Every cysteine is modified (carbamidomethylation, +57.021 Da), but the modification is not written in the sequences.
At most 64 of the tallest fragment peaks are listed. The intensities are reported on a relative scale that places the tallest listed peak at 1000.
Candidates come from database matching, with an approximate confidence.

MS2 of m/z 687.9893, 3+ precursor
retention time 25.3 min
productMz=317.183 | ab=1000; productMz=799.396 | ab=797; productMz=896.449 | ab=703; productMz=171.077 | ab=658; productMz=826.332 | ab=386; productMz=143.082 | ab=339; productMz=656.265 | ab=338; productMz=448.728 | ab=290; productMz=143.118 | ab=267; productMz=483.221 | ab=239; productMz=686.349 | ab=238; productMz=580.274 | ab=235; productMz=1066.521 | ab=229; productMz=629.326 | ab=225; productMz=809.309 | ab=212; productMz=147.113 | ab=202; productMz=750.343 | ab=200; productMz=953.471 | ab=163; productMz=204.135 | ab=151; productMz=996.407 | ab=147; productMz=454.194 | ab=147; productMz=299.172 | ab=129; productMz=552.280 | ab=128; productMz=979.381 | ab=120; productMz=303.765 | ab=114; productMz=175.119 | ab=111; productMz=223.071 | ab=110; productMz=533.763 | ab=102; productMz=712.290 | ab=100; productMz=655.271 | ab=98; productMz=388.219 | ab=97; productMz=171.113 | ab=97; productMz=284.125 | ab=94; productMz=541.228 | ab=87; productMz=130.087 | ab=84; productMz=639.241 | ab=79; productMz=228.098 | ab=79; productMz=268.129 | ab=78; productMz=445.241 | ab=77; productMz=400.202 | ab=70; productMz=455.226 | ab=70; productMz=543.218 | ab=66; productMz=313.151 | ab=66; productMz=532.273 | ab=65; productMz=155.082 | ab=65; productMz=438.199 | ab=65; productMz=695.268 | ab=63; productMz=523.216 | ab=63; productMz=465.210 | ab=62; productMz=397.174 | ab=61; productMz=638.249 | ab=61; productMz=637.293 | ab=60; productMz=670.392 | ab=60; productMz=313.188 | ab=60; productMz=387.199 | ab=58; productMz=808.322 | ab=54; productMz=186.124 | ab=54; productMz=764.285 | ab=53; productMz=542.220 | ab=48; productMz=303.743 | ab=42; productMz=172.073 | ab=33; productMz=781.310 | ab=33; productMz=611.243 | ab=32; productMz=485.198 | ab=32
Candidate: GLP[Oxidation]GP[Oxidation]P[Oxidation]GSNGNP[Oxidation]GPP[Oxidation]GPSGAP[Oxidation]GK (0.65) / other (0.35)
Precursor neutral mass: 2060.946 Da
Ions assigned:
productMz=317.183 | ab=1000 | label=y3+; productMz=799.396 | ab=797 | label=y9+; productMz=896.449 | ab=703 | label=y10+; productMz=171.077 | ab=658 | label=P[Oxidation]G internal; productMz=826.332 | ab=386 | label=?; productMz=143.082 | ab=339 | label=P[Oxidation]G-CO internal; productMz=656.265 | ab=338 | label=?; productMz=448.728 | ab=290 | label=y10++; productMz=143.118 | ab=267 | label=a2+; productMz=483.221 | ab=239 | label=P[Oxidation]GPSGA internal; productMz=686.349 | ab=238 | label=y8+; productMz=580.274 | ab=235 | label=?; productMz=1066.521 | ab=229 | label=y12+; productMz=629.326 | ab=225 | label=y7+; productMz=809.309 | ab=212 | label=?; productMz=147.113 | ab=202 | label=y1+; productMz=750.343 | ab=200 | label=?; productMz=953.471 | ab=163 | label=y11+; productMz=204.135 | ab=151 | label=y2+; productMz=996.407 | ab=147 | label=?; productMz=454.194 | ab=147 | label=P[Oxidation]GP[Oxidation]P[Oxidation]G internal; productMz=299.172 | ab=129 | label=y3-H2O+; productMz=552.280 | ab=128 | label=?; productMz=979.381 | ab=120 | label=?; productMz=303.765 | ab=114 | label=?; productMz=175.119 | ab=111 | label=?; productMz=223.071 | ab=110 | label=?; productMz=533.763 | ab=102 | label=y12++; productMz=712.290 | ab=100 | label=?; productMz=655.271 | ab=98 | label=?; productMz=388.219 | ab=97 | label=y4+; productMz=171.113 | ab=97 | label=b2+; productMz=284.125 | ab=94 | label=P[Oxidation]GP[Oxidation] internal; productMz=541.228 | ab=87 | label=P[Oxidation]GP[Oxidation]P[Oxidation]GS internal; productMz=130.087 | ab=84 | label=y1-NH3+; productMz=639.241 | ab=79 | label=?; productMz=228.098 | ab=79 | label=NP[Oxidation] internal; productMz=268.129 | ab=78 | label=P[Oxidation]GP internal; productMz=445.241 | ab=77 | label=y5+; productMz=400.202 | ab=70 | label=y9++; productMz=455.226 | ab=70 | label=?; productMz=543.218 | ab=66 | label=P[Oxidation]GSNGN internal; productMz=313.151 | ab=66 | label=PSGA internal; productMz=532.273 | ab=65 | label=y6+; productMz=155.082 | ab=65 | label=GP internal; productMz=438.199 | ab=65 | label=P[Oxidation]GPP[Oxidation]G internal; productMz=695.268 | ab=63 | label=?; productMz=523.216 | ab=63 | label=?; productMz=465.210 | ab=62 | label=?; productMz=397.174 | ab=61 | label=P[Oxidation]GP[Oxidation]P[Oxidation] internal; productMz=638.249 | ab=61 | label=?; productMz=637.293 | ab=60 | label=?; productMz=670.392 | ab=60 | label=?; productMz=313.188 | ab=60 | label=?; productMz=387.199 | ab=58 | label=?; productMz=808.322 | ab=54 | label=?; productMz=186.124 | ab=54 | label=y2-H2O+; productMz=764.285 | ab=53 | label=?; productMz=542.220 | ab=48 | label=P[Oxidation]P[Oxidation]GSNG internal; productMz=303.743 | ab=42 | label=?; productMz=172.073 | ab=33 | label=NG internal; productMz=781.310 | ab=33 | label=?; productMz=611.243 | ab=32 | label=?; productMz=485.198 | ab=32 | label=P[Oxidation]P[Oxidation]GSN internal

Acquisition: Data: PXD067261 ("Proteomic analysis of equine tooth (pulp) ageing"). Material from Equus caballus was analysed. Sample details: material: dental pulp of cheek tooth; extract: guanidine hydrochloride extract. The proteins underwent trypsin digestion. What were the spectra measured on? Q Exactive HF.